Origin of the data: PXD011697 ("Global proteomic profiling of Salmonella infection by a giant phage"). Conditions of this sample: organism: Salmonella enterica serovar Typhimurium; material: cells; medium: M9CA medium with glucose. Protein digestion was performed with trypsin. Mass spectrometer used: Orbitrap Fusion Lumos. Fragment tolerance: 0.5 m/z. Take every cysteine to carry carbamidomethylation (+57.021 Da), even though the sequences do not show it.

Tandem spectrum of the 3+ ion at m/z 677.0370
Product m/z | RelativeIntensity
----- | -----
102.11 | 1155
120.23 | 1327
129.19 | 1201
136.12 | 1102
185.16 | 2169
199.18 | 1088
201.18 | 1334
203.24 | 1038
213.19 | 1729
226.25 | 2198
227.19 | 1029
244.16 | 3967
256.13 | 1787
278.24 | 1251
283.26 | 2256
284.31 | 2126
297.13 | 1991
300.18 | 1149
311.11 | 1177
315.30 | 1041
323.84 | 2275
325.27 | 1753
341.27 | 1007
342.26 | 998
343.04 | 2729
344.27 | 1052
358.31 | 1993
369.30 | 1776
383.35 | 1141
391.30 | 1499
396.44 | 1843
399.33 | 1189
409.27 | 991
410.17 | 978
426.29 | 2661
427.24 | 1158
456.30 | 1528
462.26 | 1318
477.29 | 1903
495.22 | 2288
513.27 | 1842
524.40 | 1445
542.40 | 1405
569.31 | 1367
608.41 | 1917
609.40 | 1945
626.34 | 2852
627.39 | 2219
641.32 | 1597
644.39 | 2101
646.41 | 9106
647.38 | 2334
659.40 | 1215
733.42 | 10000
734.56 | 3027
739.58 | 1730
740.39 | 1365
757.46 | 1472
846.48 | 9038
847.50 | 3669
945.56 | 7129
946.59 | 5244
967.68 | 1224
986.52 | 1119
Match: ENVTSIIGNGVVLSPSALMK (confidence 0.99)
Chemical formula: C88H153N23O29S; Calculated mass: 2028.0925 Da; Explained intensity: 51%; Bond coverage: 11 of 19; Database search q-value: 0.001; Observed mass: 2028.089 Da; Order not shown by the fragments: E1-N2, V3-I6, N9-V11, P15-S16, M19-K20
Labelled peaks: 102.11 [a1]; 244.16 [b2]; 278.24 [y2]; 323.84 [y6++]; 391.30 [y3]; 462.26 [y4]; 513.27 [b5-H2O]; 608.41 [y12++]; 626.34 [b6-H2O]; 644.39 [b6]; 646.41 [y6]; 647.38 [y6 isotope]; 733.42 [y7]; 734.56 [y7 isotope]; 757.46 [b7]; 846.48 [y8]; 847.50 [y8 isotope]; 945.56 [y9]; 946.59 [y9 isotope]